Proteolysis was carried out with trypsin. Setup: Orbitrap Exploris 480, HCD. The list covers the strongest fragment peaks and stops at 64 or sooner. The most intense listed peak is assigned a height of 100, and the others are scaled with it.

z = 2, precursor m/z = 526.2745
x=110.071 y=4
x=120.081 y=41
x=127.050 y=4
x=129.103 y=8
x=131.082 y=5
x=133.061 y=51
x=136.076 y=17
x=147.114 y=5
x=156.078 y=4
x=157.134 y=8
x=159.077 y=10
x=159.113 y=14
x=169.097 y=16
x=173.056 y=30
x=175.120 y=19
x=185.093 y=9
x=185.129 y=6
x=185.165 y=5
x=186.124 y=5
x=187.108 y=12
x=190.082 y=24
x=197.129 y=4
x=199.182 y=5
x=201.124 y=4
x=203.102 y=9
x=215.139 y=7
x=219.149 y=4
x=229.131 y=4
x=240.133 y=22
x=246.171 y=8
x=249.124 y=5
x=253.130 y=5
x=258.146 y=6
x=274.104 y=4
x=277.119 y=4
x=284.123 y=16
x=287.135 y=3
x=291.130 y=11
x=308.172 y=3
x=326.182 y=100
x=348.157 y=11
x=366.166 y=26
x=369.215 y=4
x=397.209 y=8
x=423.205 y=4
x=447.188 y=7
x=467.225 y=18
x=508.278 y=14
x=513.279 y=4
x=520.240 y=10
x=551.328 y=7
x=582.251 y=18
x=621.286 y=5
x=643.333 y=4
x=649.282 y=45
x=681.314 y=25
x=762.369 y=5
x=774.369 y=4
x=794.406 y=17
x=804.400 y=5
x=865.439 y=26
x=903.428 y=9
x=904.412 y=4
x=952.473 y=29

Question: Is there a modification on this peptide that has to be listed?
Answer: Nope.

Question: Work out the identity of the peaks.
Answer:
136.076 imm Y
159.113 a2+
169.097 b2-H2O+
175.120 y1+
187.108 b2+
240.133 b3-H2O+
258.146 b3+
287.135 y2-NH3+
467.225 y3+
582.251 y4+
681.314 y5+
794.406 y6+
865.439 y7+
952.473 y8+

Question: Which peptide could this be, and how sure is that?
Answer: VSALVDYER
Conf.: very strong

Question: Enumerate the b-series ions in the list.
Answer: b2 and b3.

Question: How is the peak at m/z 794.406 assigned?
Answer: The peak at m/z 794.406 is y6+: the last 6 residues (LVDYER), charge 1+.